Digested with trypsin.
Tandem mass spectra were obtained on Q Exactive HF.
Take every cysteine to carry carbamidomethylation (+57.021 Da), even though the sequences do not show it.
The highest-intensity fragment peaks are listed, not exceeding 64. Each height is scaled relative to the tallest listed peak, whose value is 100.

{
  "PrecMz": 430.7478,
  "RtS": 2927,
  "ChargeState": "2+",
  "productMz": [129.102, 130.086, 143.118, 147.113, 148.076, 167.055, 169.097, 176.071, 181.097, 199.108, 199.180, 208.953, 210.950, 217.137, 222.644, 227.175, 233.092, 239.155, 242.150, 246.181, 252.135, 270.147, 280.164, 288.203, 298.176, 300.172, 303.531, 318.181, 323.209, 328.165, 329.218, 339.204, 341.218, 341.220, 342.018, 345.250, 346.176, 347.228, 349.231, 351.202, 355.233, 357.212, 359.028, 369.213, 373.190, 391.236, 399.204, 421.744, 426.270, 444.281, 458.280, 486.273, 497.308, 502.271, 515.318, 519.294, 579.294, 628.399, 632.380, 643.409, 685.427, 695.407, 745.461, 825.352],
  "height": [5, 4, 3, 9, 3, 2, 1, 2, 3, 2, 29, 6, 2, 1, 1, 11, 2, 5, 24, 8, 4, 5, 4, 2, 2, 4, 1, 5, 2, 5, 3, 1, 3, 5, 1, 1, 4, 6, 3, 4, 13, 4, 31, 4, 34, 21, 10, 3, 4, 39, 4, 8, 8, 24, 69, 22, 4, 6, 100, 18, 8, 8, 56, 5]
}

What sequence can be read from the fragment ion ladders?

Converting the precursor at m/z 430.7478 (2+) to neutral mass gives 859.481 Da.

From the C-terminus, the y series, with water plus one proton (19.018) as its origin:
y1 147.113: +128.095 = K
y2 246.181: +99.068 = V
y3 347.228: +101.047 = T
y4 444.281: +97.053 = P
y5 515.318: +71.037 = A
y6 628.399: +113.081 = L/I
y7 685.427: +57.028 = G
Last y -> MH+ (whole peptide): 175.06 = F with the terminal +27.99

From a start of one proton (1.007), the b ions read from the N-terminal end:
b1 176.071: +175.064 = F with the terminal +27.99
b2 233.092: +57.021 = G
b3 346.176: +113.084 = L/I

Record: peptide (fo)-FGLAPTVK, matched; mass 859.480 Da, calculated. Caveat: nothing in these steps tells L from I.

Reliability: 85%
Peak labels: 129.10 = y1-H2O, 130.09 = y1-NH3, 147.11 = y1, 148.08 = a1, 176.07 = b1, 222.64 = y4^2, 233.09 = b2, 242.15 = internal-GLA, 246.18 = y2, 252.14 = internal-APT-H2O, 270.15 = internal-APT, 280.16 = internal-PTV-H2O, 298.18 = internal-PTV, 318.18 = a3, 328.17 = b3-H2O, 329.22 = y3-H2O, 339.20 = internal-GLAP, 346.18 = b3, 347.23 = y3, 369.21 = internal-APTV, 399.20 = b4-H2O, 421.74 = precursor-H2O^2, 426.27 = y4-H2O, 444.28 = y4, 497.31 = y5-H2O, 515.32 = y5, 628.40 = y6, 685.43 = y7